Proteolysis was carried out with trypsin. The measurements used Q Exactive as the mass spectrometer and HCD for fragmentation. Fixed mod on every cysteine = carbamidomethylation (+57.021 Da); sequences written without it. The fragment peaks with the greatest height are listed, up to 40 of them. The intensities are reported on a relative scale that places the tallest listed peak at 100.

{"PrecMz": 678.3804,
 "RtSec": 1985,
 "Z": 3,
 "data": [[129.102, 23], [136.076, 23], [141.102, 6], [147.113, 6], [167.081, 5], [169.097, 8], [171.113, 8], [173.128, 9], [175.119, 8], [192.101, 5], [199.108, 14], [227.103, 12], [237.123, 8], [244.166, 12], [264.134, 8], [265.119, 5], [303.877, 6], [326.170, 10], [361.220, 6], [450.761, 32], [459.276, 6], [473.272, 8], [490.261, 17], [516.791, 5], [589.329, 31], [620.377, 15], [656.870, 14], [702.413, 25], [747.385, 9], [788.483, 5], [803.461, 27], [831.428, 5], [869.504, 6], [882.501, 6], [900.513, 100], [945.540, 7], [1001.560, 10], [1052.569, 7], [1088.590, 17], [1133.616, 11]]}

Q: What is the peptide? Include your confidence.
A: YTKKVPQ[+0.9840]VSTPTLVEVSR
Est. probability: 95%

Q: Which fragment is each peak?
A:
175.119	y1
361.220	y3
490.261	y4
589.329	y5
702.413	y6
803.461	y7
900.513	y8
450.761	y8^2
1001.560	y9
1088.590	y10
265.119	b2
620.377	b5
945.540	b8
473.272	b8^2
516.791	b9^2
1133.616	b10
882.501	y8-H2O
237.123	a2
171.113	int TP-CO
199.108	int TP
227.103	int PQ[+0.9840]
326.170	int VPQ[+0.9840]
136.076	imm(Y)

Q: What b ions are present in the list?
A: b2, b5, b8, b9 and b10.

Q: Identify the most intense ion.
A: The peak at m/z 900.513 is the ion y8, which here means the last 8 residues (PTLVEVSR), charge 1+.